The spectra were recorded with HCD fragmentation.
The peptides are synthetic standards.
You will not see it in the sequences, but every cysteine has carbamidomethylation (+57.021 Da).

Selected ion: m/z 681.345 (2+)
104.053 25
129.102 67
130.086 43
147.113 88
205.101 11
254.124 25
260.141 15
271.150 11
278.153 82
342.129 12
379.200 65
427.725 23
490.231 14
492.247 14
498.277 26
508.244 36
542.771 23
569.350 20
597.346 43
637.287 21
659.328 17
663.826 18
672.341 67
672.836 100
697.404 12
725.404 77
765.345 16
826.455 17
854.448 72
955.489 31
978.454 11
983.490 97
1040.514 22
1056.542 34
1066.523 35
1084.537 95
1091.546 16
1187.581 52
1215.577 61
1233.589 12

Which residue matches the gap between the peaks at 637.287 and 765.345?
The residue mass of glutamine (Q) is 128.059, which matches the gap of 128.058.

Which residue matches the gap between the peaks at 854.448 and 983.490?
Observed difference: 129.042. Matching residue: glutamate (E). Residue mass: 129.043.

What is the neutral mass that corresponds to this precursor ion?
Computed: 1360.675 Da. Method: (m/z − 1.00728) × 2.

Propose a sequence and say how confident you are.
NRLNVQEETMK - very high, 99%

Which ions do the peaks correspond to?
147.113 (y1 +K) | 278.153 (y2 +M) | 379.200 (y3 +T) | 508.244 (y4 +E) | 637.287 (y5 +E) | 765.345 (y6 +Q) | 978.454 (y8 +NV) | 1091.546 (y9 +L) | 271.150 (b2 +NR) | 498.277 (b4 +LN) | 597.346 (b5 +V) | 725.404 (b6 +Q) | 854.448 (b7 +E) | 427.725 (b7++) | 983.490 (b8 +E) | 492.247 (b8++) | 1084.537 (b9 +T) | 542.771 (b9++) | 1215.577 (b10 +M) | 129.102 (y1-H2O) | 130.086 (y1-NH3) | 260.141 (y2-H2O) | 490.231 (y4-H2O) | 254.124 (b2-NH3) | 1066.523 (b9-H2O) | 569.350 (a5) | 697.404 (a6) | 826.455 (a7) | 955.489 (a8) | 1056.542 (a9) | 1187.581 (a10) | 672.341 (precursor-H2O++) | 672.836 (precursor-NH3++) | 104.053 (Imm-M)